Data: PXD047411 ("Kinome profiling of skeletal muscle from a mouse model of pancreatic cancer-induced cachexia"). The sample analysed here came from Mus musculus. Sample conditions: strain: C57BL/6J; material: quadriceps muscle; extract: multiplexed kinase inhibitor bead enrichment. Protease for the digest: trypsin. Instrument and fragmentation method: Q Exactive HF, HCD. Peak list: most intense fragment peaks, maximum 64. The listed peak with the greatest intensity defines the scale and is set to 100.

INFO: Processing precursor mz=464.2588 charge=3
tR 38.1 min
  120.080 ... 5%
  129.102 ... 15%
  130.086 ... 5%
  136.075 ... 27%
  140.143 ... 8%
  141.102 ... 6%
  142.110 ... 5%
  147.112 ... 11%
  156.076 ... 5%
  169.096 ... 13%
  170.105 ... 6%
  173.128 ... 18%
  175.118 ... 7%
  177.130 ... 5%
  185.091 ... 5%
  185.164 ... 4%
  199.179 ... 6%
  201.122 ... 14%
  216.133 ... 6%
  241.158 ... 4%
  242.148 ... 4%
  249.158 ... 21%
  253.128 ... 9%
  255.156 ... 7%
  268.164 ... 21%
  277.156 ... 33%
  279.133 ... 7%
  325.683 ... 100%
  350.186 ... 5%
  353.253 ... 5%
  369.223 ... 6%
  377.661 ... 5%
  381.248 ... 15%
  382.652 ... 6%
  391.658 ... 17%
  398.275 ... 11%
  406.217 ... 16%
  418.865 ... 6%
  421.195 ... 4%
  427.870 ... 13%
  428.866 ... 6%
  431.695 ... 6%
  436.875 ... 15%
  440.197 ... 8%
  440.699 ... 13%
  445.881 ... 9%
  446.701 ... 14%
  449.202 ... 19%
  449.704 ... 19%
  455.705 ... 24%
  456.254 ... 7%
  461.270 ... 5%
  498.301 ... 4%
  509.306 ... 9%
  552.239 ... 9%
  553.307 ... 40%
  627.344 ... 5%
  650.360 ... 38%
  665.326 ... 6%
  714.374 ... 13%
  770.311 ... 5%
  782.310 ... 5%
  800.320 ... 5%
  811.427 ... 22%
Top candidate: PAVIQAPSETHIK (0.99)
Formula: C62H103N17O19
Precursor mass error: -5.1 ppm
Annotated peaks:
  120.080 ... 5% = unassigned
  129.102 ... 15% = y_1-H2O
  130.086 ... 5% = y_1-NH3
  136.075 ... 27% = unassigned
  140.143 ... 8% = unassigned
  141.102 ... 6% = a_2
  142.110 ... 5% = unassigned
  147.112 ... 11% = y_1
  156.076 ... 5% = unassigned
  169.096 ... 13% = b_2
  170.105 ... 6% = unassigned
  173.128 ... 18% = unassigned
  175.118 ... 7% = unassigned
  177.130 ... 5% = unassigned
  185.091 ... 5% = unassigned
  185.164 ... 4% = unassigned
  199.179 ... 6% = unassigned
  201.122 ... 14% = unassigned
  216.133 ... 6% = unassigned
  241.158 ... 4% = unassigned
  242.148 ... 4% = unassigned
  249.158 ... 21% = unassigned
  253.128 ... 9% = unassigned
  255.156 ... 7% = unassigned
  268.164 ... 21% = b_3
  277.156 ... 33% = unassigned
  279.133 ... 7% = unassigned
  325.683 ... 100% = unassigned
  350.186 ... 5% = unassigned
  353.253 ... 5% = a_4
  369.223 ... 6% = unassigned
  377.661 ... 5% = unassigned
  381.248 ... 15% = b_4
  382.652 ... 6% = unassigned
  391.658 ... 17% = unassigned
  398.275 ... 11% = unassigned
  406.217 ... 16% = y_7++
  418.865 ... 6% = unassigned
  421.195 ... 4% = unassigned
  427.870 ... 13% = unassigned
  428.866 ... 6% = unassigned
  431.695 ... 6% = unassigned
  436.875 ... 15% = unassigned
  440.197 ... 8% = unassigned
  440.699 ... 13% = unassigned
  445.881 ... 9% = unassigned
  446.701 ... 14% = unassigned
  449.202 ... 19% = unassigned
  449.704 ... 19% = unassigned
  455.705 ... 24% = unassigned
  456.254 ... 7% = unassigned
  461.270 ... 5% = unassigned
  498.301 ... 4% = y_4
  509.306 ... 9% = b_5
  552.239 ... 9% = int PSETH
  553.307 ... 40% = y_10-H2O++
  627.344 ... 5% = y_5
  650.360 ... 38% = unassigned
  665.326 ... 6% = int PSETHI
  714.374 ... 13% = y_6
  770.311 ... 5% = unassigned
  782.310 ... 5% = unassigned
  800.320 ... 5% = unassigned
  811.427 ... 22% = y_7